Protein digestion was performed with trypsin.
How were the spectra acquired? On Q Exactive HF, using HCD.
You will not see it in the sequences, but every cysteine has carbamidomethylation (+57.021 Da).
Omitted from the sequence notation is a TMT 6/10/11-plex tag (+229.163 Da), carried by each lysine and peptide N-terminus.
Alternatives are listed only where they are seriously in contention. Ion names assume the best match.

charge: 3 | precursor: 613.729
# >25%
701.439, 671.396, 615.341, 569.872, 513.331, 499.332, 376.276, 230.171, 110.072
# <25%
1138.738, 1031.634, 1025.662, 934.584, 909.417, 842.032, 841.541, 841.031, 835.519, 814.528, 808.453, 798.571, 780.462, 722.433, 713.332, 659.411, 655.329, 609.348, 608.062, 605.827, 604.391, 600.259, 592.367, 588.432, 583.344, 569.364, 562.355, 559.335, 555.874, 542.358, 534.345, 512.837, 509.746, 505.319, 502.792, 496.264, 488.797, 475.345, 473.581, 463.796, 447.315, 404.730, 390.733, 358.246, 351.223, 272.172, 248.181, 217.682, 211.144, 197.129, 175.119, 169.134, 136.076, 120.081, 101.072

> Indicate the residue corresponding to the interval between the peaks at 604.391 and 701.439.
Gap: 97.048 | Match: proline (P) | Residue mass: 97.053

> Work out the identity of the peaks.
376.276  y1
505.319  y2
604.391  y3
701.439  y4
351.223  y4^2
814.528  y5
358.246  b2^2
463.796  b4^2
1025.662  b5
513.331  b5^2
1138.738  b6
569.872  b6^2
659.411  b8-17^2
569.364  int(KPN)
101.072  immonium Q
230.171  whole tag

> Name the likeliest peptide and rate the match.
1. QKPNVLPVEK | 0.99
Probably mixed in: AIQEHPVILLPSHR (3+), giving y1 175.119, y4 496.264, y5 609.348, b4 671.396, y6 722.433, b5 808.453, y7 835.519, y8 934.584, y9 1031.634